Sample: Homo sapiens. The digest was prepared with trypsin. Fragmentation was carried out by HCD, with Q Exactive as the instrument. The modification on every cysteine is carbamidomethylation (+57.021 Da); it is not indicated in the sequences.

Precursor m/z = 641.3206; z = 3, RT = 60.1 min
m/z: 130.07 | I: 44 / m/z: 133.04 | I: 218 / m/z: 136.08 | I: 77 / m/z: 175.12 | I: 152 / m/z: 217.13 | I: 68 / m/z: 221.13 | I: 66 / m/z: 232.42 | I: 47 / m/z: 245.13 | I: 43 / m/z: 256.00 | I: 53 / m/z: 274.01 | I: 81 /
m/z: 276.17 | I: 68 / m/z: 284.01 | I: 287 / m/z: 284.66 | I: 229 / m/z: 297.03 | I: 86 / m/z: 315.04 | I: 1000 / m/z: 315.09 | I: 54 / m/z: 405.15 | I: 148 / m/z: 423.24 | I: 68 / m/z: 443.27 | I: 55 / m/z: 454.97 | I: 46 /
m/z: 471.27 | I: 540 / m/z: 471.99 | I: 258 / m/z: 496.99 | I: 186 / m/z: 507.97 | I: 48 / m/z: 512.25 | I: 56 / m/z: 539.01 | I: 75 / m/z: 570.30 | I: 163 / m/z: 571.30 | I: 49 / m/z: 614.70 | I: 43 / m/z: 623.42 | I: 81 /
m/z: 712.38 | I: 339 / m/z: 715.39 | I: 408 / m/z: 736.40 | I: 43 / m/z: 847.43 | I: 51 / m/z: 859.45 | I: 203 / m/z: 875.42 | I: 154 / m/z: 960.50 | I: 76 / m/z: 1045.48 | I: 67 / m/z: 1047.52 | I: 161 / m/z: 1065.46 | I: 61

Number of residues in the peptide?
The peptide is 16 residues long.

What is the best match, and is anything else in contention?
NRTVPFCSTFAAFFTR, 99%

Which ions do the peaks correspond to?
- y1+, 175.12
- y2+, 276.17
- y3+, 423.24
- y4+, 570.30
- y6+, 712.38
- y7+, 859.45
- y8+, 960.50
- y9+, 1047.52
- b4+, 471.27
- b5++, 284.66
- b6+, 715.39
- b7+, 875.42
- b9-H2O+, 1045.48
- a4+, 443.27
- a7+, 847.43
- int PF-CO, 217.13
- int PF, 245.13
- imm. C(cam), 133.04